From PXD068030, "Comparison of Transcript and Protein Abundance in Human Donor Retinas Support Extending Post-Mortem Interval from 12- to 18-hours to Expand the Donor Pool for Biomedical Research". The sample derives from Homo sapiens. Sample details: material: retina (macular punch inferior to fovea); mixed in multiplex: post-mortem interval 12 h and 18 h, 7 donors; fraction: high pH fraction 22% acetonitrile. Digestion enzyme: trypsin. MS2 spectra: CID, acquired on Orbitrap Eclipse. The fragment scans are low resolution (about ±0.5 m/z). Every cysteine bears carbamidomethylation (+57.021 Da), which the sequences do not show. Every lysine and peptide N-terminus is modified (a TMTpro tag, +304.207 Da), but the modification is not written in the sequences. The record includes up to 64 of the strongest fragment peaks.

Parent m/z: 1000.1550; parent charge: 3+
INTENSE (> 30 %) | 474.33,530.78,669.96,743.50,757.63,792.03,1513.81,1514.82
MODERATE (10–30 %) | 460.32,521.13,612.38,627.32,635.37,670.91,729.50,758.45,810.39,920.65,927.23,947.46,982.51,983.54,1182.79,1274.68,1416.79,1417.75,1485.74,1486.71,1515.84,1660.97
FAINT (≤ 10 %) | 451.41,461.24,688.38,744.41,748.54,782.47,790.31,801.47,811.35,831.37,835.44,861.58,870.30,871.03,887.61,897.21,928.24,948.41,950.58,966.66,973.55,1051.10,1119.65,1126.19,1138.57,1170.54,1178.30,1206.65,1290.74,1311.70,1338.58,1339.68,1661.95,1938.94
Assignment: N[Deamidated]TCEHIYDFPPLSEELISEMIR (0.95)
Precursor mass error: +0.2 ppm; Explained intensity: 66%; Cleavages seen: 12 of 21; Precursor neutral mass: 2997.443 Da; Residues whose order the peaks leave open: N1-E4, P11-L12, S18-R22
Annotation: 669.96 b8^2+, 757.63 y13^2+, 1513.81 y13, 743.50 b9^2+, 1514.82 y13 isotope, 474.33 b5^2+, 530.78 b6^2+, 792.03 b10^2+, 1485.74 b9, 810.39 b4, 612.38 b7^2+, 1416.79 y12, 1182.79 b17^2+, 1417.75 y12 isotope, 635.37 y5, 1486.71 b9 isotope, 1660.97 y14, 947.46 b5, 811.35 b4 isotope, 897.21 b12^2+, 1661.95 y14 isotope, 1126.19 b16^2+, 1206.65 y10, 973.55 y8-NH3, 1338.58 b8, 1339.68 b8 isotope, 948.41 b5 isotope, 1938.94 y16, 861.58 y7, 1119.65 y9, 782.47 a4